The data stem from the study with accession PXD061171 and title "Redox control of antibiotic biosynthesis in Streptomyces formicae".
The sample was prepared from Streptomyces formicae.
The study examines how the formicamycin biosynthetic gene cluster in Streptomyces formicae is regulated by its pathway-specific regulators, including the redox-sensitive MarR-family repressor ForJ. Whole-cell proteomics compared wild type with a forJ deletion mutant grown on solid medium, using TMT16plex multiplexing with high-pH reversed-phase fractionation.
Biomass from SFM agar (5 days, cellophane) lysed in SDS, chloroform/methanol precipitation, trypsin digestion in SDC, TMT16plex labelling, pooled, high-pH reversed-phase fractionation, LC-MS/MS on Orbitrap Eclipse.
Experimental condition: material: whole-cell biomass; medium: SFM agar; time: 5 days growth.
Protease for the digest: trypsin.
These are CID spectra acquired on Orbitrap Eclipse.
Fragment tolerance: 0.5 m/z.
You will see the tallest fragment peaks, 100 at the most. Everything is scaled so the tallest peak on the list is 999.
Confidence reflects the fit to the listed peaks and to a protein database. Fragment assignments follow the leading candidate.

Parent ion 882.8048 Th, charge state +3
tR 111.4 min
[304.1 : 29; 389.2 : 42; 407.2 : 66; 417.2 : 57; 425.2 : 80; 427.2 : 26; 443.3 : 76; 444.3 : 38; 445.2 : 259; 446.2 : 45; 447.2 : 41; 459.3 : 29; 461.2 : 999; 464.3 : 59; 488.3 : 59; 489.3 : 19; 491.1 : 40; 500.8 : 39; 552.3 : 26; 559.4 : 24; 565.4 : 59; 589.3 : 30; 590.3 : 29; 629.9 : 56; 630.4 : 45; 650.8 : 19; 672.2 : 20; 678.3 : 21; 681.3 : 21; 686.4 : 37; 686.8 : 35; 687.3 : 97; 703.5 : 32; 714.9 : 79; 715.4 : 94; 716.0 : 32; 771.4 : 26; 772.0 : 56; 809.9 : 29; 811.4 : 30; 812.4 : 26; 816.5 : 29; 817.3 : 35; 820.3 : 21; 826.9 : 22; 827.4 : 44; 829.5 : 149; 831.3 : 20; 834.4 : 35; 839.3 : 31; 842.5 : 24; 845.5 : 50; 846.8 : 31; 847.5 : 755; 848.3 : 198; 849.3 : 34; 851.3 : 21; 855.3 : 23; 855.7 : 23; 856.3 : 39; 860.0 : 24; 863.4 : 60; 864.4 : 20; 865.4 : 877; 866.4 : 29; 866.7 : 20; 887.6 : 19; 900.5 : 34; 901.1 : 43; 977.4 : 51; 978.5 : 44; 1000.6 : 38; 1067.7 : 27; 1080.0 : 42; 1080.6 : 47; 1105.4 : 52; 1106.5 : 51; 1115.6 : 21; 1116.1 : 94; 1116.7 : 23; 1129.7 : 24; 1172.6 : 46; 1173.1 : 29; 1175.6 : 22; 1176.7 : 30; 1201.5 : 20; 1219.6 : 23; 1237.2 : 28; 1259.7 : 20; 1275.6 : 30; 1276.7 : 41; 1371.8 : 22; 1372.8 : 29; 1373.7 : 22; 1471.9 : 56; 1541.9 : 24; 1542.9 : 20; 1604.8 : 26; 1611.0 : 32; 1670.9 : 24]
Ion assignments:
304.1 → y2 +ER
417.2 → y3 +L
488.3 → y4 +A
559.4 → y5 +A
977.4 → y8 +EC(cam)E
1105.4 → y9 +Q
1275.6 → y11 +GL
491.1 → b2 +(tmtpro)-DA
703.5 → b4 +LV
816.5 → b5 +L
1000.6 → b7 +AL
1129.7 → b8 +E
1371.8 → b10 +EL
714.9 → b11++ +G
1541.9 → b12 +L
771.4 → b12++
1080.0 → b17++
1115.6 → b18++ +A
489.3 → y4 M+1
1542.9 → b12 M+1
Proposed peptides:
* (tmtpro)-DALVLALEELGLQEC(cam)EAALER	strong, 90%
Modifications: a TMTpro tag on the N-terminus and carbamidomethylation on C15; Formula: C108[13C]7H193N27[15N]2O39S; Cleavages seen: 13 of 20; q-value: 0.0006; From protein: Transcriptional regulator PqrA, TetR family (KY5_1355c, A0A291Q4C9); Order taken from the database: D1-A2, L3-V4, A6-L7, E9-L10, E14-E16, E20-R21